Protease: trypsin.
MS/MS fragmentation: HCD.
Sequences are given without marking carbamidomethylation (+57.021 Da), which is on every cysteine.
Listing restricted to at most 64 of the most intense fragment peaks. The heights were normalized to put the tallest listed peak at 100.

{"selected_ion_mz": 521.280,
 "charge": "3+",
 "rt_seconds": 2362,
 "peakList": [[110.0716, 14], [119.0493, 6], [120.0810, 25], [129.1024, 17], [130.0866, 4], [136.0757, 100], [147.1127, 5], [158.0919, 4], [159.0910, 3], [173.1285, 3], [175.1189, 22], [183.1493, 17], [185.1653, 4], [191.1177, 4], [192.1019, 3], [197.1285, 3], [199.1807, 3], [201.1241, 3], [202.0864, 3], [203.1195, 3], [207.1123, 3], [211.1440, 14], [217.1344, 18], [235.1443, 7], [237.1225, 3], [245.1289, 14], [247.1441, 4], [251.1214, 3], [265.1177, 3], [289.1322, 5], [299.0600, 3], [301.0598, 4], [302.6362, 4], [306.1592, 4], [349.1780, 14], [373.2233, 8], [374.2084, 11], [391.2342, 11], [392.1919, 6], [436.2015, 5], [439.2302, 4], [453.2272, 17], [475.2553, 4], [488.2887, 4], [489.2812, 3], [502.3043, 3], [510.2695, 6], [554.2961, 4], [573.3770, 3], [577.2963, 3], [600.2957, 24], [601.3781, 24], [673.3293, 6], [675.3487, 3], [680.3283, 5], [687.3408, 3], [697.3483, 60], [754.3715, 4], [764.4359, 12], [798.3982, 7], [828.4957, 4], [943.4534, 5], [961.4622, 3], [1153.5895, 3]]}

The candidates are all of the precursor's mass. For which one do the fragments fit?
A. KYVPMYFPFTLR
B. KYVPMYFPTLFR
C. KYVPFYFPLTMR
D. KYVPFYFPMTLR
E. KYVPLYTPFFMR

E.

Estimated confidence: very strong, 99%
Marked peaks: immonium F 120.0810 | immonium Y 136.0757 | y1-NH3 158.0919 | y1 175.1189 | internal PL-CO 183.1493 | internal VP 197.1285 | internal PL 211.1440 | internal PF-CO 217.1344 | internal YT-CO 237.1225 | internal PF 245.1289 | internal YT 265.1177 | y2-NH3 289.1322 | y2 306.1592 | y5²⁺ 349.1780 | b3-H2O 373.2233 | b3-NH3 374.2084 | b3 391.2342 | y3-NH3 436.2015 | y3 453.2272 | internal PLYT 475.2553 | b4 488.2887 | y9-H2O²⁺ 577.2963 | y4 600.2957 | y5-NH3 680.3283 | y5 697.3483 | b6 764.4359 | y6 798.3982 | y7-H2O 943.4534 | y7 961.4622 | y9-H2O 1153.5895